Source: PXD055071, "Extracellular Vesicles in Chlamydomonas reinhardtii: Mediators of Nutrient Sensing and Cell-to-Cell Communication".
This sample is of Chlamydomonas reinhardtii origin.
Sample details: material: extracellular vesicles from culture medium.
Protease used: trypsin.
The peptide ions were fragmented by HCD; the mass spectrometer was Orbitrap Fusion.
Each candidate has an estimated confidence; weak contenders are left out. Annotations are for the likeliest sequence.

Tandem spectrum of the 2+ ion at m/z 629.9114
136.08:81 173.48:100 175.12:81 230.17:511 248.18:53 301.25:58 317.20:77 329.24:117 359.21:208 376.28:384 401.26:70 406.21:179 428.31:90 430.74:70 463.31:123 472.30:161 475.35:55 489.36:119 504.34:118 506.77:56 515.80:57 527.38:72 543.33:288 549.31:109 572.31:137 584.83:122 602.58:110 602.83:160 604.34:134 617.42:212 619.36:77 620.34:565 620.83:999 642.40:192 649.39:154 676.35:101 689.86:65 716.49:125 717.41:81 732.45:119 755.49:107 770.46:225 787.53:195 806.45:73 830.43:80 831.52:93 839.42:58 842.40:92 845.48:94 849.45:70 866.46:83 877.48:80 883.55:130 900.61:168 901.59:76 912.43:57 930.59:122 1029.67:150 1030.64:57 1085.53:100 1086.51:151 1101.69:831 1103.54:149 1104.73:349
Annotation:
y1 +K(tmt)	376.28
y3 +AG	504.34
y4 +D	619.36
y5 +L	732.45
y6 +V	831.52
y7 +V	930.59
b1 +(tmt)-V	329.24
b2 +V	428.31
b3 +V	527.38
b5 +LD	755.49
b7 +AG	883.55
a1	301.25
cleaved tag	230.17
Likeliest peptide: (tmt)-VVVLDAGK(tmt)
How sure: 90%
Calculated mass: 1257.8062 Da
Protein match: ABC transporter, multidrug resistance associated protein (CHLRE_13g564900v5, A0A2K3CZ64)
Order taken from the database: A6-G7
Another precursor seems to contribute: (tmt)-ELAVQIK(tmt), 2+, precursor 629.91. Ions: b2 472.30, y2 489.36, b3 543.33, y3 617.42, b4 642.40, y4 716.49, b5 770.46, y5 787.53, y6 900.61